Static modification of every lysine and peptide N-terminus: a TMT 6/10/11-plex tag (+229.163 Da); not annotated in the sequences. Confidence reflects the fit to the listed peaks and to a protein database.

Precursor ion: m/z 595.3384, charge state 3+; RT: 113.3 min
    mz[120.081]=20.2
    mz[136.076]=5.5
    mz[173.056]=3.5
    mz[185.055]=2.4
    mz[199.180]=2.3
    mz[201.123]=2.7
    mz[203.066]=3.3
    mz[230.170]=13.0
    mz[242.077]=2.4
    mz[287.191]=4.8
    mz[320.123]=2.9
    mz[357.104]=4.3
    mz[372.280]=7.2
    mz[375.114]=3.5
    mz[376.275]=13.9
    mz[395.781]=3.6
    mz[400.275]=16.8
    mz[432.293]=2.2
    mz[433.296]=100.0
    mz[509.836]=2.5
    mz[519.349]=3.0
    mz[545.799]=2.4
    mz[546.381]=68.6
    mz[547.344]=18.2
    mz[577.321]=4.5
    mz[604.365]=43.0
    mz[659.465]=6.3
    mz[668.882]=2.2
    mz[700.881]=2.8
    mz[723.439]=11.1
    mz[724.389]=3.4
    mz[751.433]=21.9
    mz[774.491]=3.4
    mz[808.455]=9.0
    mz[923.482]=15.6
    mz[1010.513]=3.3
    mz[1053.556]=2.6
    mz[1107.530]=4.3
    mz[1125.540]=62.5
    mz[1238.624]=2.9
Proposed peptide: GIFGFGDSDIIGK
Conf.: 99%
PTMs: only the fixed ones | Monoisotopic mass: 1782.9922 Da | Mass error: +0.7 ppm | Intensity explained: 91% | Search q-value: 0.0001 | Measured neutral mass: 1782.993 Da
Peak identities:
    mz[120.081]=20.2 "imm F"
    mz[136.076]=5.5 "unknown"
    mz[173.056]=3.5 "int. GD"
    mz[185.055]=2.4 "int. DS-H2O"
    mz[199.180]=2.3 "unknown"
    mz[201.123]=2.7 "unknown"
    mz[203.066]=3.3 "int. DS"
    mz[230.170]=13.0 "cleaved tag"
    mz[242.077]=2.4 "unknown"
    mz[287.191]=4.8 "b1"
    mz[320.123]=2.9 "int. FGD"
    mz[357.104]=4.3 "unknown"
    mz[372.280]=7.2 "a2"
    mz[375.114]=3.5 "int. GDSD"
    mz[376.275]=13.9 "y1"
    mz[395.781]=3.6 "unknown"
    mz[400.275]=16.8 "b2"
    mz[432.293]=2.2 "unknown"
    mz[433.296]=100.0 "y2"
    mz[509.836]=2.5 "unknown"
    mz[519.349]=3.0 "a3"
    mz[545.799]=2.4 "unknown"
    mz[546.381]=68.6 "y3"
    mz[547.344]=18.2 "b3"
    mz[577.321]=4.5 "unknown"
    mz[604.365]=43.0 "b4"
    mz[659.465]=6.3 "y4"
    mz[668.882]=2.2 "unknown"
    mz[700.881]=2.8 "unknown"
    mz[723.439]=11.1 "a5"
    mz[724.389]=3.4 "unknown"
    mz[751.433]=21.9 "b5"
    mz[774.491]=3.4 "y5"
    mz[808.455]=9.0 "b6"
    mz[923.482]=15.6 "b7"
    mz[1010.513]=3.3 "b8"
    mz[1053.556]=2.6 "unknown"
    mz[1107.530]=4.3 "b9-H2O"
    mz[1125.540]=62.5 "b9"
    mz[1238.624]=2.9 "b10"

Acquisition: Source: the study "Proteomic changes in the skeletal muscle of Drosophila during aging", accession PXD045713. Species of origin: Drosophila melanogaster. Sample conditions: run type: fraction series; strain: w1118; material: thorax (skeletal muscle), male; mixed conditions: age 1 week and 8 weeks; fraction: 6. Proteolytic enzyme: trypsin. Instrument = Orbitrap Fusion; fragmentation = HCD.